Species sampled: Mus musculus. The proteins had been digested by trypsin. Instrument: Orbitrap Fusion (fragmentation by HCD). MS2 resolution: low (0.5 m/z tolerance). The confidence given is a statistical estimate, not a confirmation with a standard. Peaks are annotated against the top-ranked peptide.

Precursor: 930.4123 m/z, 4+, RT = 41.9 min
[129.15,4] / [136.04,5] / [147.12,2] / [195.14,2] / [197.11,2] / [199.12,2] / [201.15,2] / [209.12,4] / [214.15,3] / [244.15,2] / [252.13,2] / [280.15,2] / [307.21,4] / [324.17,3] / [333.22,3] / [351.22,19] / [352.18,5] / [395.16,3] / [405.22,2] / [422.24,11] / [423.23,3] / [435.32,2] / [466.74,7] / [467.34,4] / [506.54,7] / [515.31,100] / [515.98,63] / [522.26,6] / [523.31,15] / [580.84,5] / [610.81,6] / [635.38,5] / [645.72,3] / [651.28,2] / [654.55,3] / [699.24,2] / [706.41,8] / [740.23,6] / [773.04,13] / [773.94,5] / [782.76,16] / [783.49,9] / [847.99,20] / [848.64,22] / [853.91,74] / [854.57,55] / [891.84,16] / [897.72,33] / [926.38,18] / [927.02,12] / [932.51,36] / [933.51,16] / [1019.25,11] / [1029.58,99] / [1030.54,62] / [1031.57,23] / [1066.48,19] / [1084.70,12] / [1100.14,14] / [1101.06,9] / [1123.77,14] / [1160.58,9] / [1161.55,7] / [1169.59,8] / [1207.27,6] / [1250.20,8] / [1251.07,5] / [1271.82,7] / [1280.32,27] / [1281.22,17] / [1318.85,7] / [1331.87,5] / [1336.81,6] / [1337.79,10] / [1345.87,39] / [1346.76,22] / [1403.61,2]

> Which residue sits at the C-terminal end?
Lysine (K)

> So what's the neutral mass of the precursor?
With 1.00728 as the proton mass, (m/z − 1.00728) × 4 = 3717.620 Da.

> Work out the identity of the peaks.
147.12 [y1], 307.21 [y3], 435.32 [y4], 522.26 [y5], 635.38 [y6], 706.41 [y7], 932.51 [y9], 466.74 [y9 2+], 1029.58 [y10], 515.31 [y10 2+], 1160.58 [y11], 580.84 [y11 2+], 1403.61 [y13], 1250.20 [y22 2+], 1318.85 [y23 2+], 1100.14 [y30 3+], 1123.77 [y31 3+], 214.15 [b2], 351.22 [b3], 422.24 [b4], 523.31 [b5], 610.81 [b12 2+], 654.55 [b13 2+], 773.04 [b21 3+], 1280.32 [b23 2+], 853.91 [b23 3+], 1345.87 [b24 2+], 897.72 [b24 3+], 129.15 [y1-H2O], 333.22 [b3-H2O], 405.22 [b4-NH3], 926.38 [precursor-H2O 4+], 136.04 [immonium Y], 352.18 [b3 isotope], 423.23 [b4 isotope], 933.51 [y9 isotope], 1030.54 [y10 isotope], 1161.55 [y11 isotope]

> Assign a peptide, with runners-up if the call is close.
1. VNHATPSAAYAHSADRDWYSDNEMPPEALSQGCK, 99%